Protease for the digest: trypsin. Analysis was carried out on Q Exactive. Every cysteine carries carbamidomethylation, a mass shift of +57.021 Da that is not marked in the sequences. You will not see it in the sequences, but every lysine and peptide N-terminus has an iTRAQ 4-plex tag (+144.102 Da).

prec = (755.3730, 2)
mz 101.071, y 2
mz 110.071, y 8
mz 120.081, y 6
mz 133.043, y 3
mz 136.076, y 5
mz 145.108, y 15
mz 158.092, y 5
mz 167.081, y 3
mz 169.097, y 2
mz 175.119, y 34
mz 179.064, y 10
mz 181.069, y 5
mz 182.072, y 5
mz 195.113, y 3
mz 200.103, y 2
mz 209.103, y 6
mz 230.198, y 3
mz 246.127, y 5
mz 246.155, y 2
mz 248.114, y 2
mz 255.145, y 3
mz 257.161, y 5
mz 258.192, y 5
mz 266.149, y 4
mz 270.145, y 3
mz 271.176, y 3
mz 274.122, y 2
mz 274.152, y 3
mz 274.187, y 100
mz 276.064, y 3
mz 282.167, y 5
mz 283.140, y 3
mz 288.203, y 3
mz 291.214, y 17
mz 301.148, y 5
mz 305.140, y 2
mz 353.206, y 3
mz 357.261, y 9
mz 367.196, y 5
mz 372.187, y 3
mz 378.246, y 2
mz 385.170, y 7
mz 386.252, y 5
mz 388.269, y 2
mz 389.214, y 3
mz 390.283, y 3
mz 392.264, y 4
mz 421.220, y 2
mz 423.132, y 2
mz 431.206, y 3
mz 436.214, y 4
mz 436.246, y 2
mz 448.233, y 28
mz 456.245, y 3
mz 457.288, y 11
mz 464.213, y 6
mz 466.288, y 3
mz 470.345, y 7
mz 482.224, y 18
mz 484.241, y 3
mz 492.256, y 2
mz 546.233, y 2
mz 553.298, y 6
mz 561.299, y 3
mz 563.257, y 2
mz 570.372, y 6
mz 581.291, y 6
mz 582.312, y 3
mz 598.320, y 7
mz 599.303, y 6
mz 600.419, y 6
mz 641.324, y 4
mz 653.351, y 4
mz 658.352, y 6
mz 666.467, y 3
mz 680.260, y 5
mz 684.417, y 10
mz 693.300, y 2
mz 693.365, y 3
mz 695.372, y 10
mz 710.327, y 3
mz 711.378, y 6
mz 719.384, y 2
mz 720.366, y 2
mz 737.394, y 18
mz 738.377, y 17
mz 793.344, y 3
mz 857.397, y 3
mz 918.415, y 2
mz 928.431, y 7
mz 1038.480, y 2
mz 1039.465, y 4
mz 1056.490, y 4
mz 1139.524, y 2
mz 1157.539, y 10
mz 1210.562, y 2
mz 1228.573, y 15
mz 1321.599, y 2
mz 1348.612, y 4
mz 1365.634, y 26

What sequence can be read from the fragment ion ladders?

Since the precursor at m/z 755.3730 has charge 2+, its neutral mass is 1508.731 Da.

y series, read from the C-terminus, beginning at water plus a proton (19.018):
y1 175.119: +156.101 = R
y2 288.203: +113.084 = L/I
y3 448.233: +160.030 = C(+57.02)
y4 563.257: +115.024 = D
y5 710.327: +147.070 = F
y6 857.397: +147.070 = F
y7 928.431: +71.034 = A
y8 1056.490: +128.059 = Q
y9 1157.539: +101.049 = T
y10 1228.573: +71.034 = A
Interval from the last y ion to the full peptide (MH+): 281.17 = H with the terminal +144.10

b ions in order from the N-terminus, measured from a proton (1.007):
b1 282.167: +281.160 = H with the terminal +144.10
b2 353.206: +71.039 = A
b4 582.312: +229.106 = a gap that could be Q + T
b5 653.351: +71.039 = A

We match the spectrum to HATQAFFDCLR, calculated mass 1508.732 Da. Telling L from I takes more than these masses.

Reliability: almost certain
Interpreted peaks: 101.071 = immonium Q | 110.071 = immonium H | 120.081 = immonium F | 133.043 = immonium C(cam) | 145.108 = tag ion | 158.092 = y1-NH3 | 175.119 = y1 | 271.176 = y2-NH3 | 282.167 = b1 | 283.140 = int ATQ-H2O | 288.203 = y2 | 301.148 = int ATQ | 353.206 = b2 | 372.187 = int ATQA | 423.132 = int FDC | 431.206 = y3-NH3 | 436.246 = b3-H2O | 448.233 = y3 | 546.233 = y4-NH3 | 563.257 = y4 | 582.312 = b4 | 653.351 = b5 | 693.300 = y5-NH3 | 710.327 = y5 | 857.397 = y6 | 928.431 = y7 | 1038.480 = y8-H2O | 1039.465 = y8-NH3 | 1056.490 = y8 | 1139.524 = y9-H2O | 1157.539 = y9 | 1210.562 = y10-H2O | 1228.573 = y10